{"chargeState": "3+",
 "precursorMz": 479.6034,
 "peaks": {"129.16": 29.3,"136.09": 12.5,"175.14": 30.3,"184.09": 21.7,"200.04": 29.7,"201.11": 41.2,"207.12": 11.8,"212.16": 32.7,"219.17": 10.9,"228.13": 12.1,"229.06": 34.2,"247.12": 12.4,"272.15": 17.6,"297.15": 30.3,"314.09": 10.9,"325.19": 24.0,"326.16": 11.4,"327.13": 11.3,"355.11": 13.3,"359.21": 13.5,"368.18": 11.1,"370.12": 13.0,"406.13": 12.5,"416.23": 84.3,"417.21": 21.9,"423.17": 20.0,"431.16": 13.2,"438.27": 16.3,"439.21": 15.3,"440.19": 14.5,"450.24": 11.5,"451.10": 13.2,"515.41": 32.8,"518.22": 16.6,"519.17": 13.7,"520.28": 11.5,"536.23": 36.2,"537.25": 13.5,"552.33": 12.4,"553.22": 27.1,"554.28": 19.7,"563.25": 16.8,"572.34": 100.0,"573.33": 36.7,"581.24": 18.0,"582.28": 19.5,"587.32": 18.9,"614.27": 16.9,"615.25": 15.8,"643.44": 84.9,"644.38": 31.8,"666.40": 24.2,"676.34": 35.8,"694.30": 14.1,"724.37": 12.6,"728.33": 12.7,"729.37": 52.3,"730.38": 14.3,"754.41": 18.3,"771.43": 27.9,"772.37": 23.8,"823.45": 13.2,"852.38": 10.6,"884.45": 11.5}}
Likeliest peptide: NNPGGLLQAGVGIAR
Confidence: almost certain
Alternatives: none close
Formula: C61H105N21O19; Backbone bonds with an ion: 9 of 14; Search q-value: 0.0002; Source protein: Carboxyl-terminal-processing protease (Tery_1138, Q116S4); Protein's organism: Trichodesmium erythraeum; Neutral mass: 1435.788 Da
Assigned peaks:
* 175.14 = y_1
* 359.21 = y_3
* 416.23 = y_4
* 515.41 = y_5
* 572.34 = y_6
* 643.44 = y_7
* 771.43 = y_8
* 884.45 = y_9
* 229.06 = b_2
* 553.22 = b_6
* 666.40 = b_7
* 228.13 = y_2-H2O
* 423.17 = b_5-NH3
* 536.23 = b_6-NH3
* 587.32 = b_13-H2O++
* 201.11 = a_2
* 417.21 = y_4 isotope
* 537.25 = b_6-NH3 isotope
* 573.33 = y_6 isotope
* 644.38 = y_7 isotope

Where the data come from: The biological material was derived from Trichodesmium erythraeum IMS101. Recorded for this sample: strain: IMS101. The sample was digested using trypsin. Run on Orbitrap Fusion. Expect fragment mass errors of up to 0.5 m/z.